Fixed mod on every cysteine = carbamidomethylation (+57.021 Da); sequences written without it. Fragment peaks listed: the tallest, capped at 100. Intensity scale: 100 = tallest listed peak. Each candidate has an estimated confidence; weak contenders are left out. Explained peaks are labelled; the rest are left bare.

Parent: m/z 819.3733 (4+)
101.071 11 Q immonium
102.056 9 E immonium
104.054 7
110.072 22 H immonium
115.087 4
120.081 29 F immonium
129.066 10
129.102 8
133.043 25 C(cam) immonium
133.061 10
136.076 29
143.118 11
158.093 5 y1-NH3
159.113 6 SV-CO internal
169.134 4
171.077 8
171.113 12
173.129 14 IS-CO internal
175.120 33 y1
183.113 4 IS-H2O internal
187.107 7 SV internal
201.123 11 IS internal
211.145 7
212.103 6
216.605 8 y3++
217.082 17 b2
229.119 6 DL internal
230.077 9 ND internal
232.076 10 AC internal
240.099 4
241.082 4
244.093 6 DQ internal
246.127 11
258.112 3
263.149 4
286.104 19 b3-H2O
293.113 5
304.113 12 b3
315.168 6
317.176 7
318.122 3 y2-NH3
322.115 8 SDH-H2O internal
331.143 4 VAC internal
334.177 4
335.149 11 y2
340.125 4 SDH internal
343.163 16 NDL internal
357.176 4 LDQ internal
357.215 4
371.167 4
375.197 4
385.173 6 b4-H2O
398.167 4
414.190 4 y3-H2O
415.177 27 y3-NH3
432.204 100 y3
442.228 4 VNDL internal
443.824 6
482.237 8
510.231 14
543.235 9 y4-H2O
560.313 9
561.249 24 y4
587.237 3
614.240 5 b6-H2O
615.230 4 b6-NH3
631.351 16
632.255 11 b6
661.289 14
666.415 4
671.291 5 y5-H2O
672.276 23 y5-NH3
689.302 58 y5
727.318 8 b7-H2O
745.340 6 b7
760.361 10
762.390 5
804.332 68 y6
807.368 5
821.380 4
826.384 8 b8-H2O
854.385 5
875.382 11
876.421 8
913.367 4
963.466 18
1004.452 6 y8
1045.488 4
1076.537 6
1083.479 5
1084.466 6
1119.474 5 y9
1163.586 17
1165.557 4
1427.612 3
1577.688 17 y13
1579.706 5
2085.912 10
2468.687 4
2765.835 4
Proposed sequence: TDSVNDLVACIGISDHPVDFDSLDQEPCR
Estimated probability: 90%
Modified residues: only the fixed ones | Elemental formula: C136H212N38O52S2 | Calculated monoisotopic mass: 3273.4554 Da | Error: +2.6 ppm | Matched intensity: 65% | Bonds covered: 13 of 28 | From protein: PTS EIIA type-2 domain-containing protein (HMPREF9195_00897, A0AA87TFD1)
Likely also present: VAYEMGGVMEQVSLSNMASAINR (3+, m/z 819.73): b2 (171.113); b3 (334.177); y5 (560.313); y6 (631.351); y7 (762.390); b8 (807.368); y9 (963.466); y11 (1163.586)

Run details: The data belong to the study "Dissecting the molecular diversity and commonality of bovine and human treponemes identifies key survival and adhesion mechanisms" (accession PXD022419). Recorded for this sample: material: cell pellet. The proteins had been digested by trypsin. The peptides were measured on Q Exactive.